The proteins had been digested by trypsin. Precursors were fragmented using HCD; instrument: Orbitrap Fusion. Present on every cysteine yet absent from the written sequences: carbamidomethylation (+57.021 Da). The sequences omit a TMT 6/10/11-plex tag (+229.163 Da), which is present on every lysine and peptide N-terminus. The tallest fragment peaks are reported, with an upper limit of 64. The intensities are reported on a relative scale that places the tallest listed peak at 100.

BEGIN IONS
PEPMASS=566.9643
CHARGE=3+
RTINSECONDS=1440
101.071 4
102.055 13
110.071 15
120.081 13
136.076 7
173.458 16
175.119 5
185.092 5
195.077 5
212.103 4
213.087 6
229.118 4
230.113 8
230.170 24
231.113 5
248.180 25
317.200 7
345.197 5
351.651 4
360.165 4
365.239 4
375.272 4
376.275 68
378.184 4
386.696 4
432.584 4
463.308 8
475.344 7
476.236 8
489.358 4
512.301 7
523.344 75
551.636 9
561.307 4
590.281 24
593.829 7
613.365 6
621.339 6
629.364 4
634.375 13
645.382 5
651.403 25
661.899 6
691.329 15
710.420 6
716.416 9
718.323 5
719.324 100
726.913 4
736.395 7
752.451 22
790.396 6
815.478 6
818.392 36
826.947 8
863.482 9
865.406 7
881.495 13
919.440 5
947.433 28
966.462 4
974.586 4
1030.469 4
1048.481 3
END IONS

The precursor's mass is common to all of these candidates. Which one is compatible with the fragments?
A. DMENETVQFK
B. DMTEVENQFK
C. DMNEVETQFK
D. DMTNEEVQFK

The answer is C. Per candidate, the matched b and y ions number 7 for A, 6 for B, 12 for C and 7 for D.

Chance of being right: 99%
Labelled peaks:
- b4, 719.32
- y2, 523.34
- y1, 376.28
- b5, 818.39
- b6, 947.43
- y3, 651.40
- whole tag, 230.17
- b3, 590.28
- y4, 752.45
- a4, 691.33
- Imm-F, 120.08
- y3-NH3, 634.38
- y5, 881.50
- Imm-E, 102.06
- y5-H2O, 863.48
- b2, 476.24
- int. TQ, 230.11
- a1, 317.20
- a5, 790.40
- a6, 919.44
- b1, 345.20
- Imm-Q, 101.07
- int. EV, 229.12
- b7-H2O, 1030.47
- int. TQ-H2O, 212.10
- b7, 1048.48